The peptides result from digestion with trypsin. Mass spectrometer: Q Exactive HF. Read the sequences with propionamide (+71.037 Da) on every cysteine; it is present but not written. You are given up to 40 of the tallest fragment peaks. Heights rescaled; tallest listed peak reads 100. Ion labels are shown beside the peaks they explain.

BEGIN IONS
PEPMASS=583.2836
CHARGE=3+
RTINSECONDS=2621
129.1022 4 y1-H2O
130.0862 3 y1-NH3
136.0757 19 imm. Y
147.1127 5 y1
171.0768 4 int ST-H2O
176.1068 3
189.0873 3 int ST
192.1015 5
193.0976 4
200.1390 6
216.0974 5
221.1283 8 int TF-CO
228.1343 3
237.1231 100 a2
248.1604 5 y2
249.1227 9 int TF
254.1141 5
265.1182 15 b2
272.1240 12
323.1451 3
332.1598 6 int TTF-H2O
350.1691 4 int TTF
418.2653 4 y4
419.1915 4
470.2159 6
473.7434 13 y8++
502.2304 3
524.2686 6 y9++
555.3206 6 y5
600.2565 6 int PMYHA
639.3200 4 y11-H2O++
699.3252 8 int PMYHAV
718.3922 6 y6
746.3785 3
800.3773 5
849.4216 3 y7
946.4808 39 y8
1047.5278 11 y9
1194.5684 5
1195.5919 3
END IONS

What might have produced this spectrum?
{"TYSTTFTPMYHAVTK": "secure, 99%"}

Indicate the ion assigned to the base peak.
The ion a2 accounts for m/z 237.1231: the first 2 residues (TY), charge 1+, minus CO.